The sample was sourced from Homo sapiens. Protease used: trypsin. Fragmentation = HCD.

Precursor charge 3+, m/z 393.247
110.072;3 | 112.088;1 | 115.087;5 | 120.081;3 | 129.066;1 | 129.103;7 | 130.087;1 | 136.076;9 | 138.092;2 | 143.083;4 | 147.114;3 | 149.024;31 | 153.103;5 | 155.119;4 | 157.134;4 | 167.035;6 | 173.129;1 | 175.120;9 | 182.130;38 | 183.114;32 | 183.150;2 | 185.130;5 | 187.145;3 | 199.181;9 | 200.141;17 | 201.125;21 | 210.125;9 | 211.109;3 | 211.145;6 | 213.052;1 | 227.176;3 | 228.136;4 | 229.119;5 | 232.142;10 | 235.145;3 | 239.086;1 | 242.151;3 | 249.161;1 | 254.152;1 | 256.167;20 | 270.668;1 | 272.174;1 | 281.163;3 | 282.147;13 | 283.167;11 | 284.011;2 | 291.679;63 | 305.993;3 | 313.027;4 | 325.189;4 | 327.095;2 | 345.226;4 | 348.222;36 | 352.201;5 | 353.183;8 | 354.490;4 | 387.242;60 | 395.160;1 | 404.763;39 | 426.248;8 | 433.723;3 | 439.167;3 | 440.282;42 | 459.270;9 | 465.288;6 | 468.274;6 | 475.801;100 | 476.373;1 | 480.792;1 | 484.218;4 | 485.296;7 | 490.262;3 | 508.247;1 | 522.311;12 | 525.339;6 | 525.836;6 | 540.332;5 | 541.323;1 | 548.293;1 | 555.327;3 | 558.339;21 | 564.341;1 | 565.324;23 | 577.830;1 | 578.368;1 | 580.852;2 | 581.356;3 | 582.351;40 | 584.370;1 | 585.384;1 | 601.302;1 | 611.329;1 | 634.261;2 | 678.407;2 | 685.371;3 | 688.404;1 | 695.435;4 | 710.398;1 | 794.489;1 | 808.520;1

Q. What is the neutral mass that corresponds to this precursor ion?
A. The expression (m/z − 1.00728) × 3 evaluates to 1176.719 Da.

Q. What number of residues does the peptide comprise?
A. Its length is 11 residues.

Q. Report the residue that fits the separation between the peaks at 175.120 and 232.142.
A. The spacing comes out at 57.022. That corresponds to glycine (G), residue mass 57.021.

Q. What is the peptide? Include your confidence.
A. QVAALLPPRGR (0.99)

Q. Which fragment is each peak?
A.
mz,ion
175.120,y1+
232.142,y2+
485.296,y4+
582.351,y5+
291.679,y5++
695.435,y6+
348.222,y6++
808.520,y7+
404.763,y7++
440.282,y8++
475.801,y9++
525.339,y10++
228.136,b2+
468.274,y4-NH3+
565.324,y5-NH3+
283.167,y5-NH3++
678.407,y6-NH3+
210.125,b2-H2O+
211.109,b2-NH3+
281.163,b3-H2O+
282.147,b3-NH3+
352.201,b4-H2O+
353.183,b4-NH3+
465.288,b5-H2O+
578.368,b6-H2O+
200.141,a2+
387.242,parent-H2O+++
115.087,int(AA-CO)
143.083,int(AA)
157.134,int(AL-CO)
183.150,int(LP-CO)
185.130,int(AL)
199.181,int(LL-CO)
211.145,int(LP)
227.176,int(LL)
242.151,int(VAA)
256.167,int(AAL)
112.088,imm(R-NH3)
525.836,y10++ isotope

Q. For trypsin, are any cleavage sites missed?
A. Cleavage was missed after R9, for a total of 1.

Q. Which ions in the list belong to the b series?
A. b2.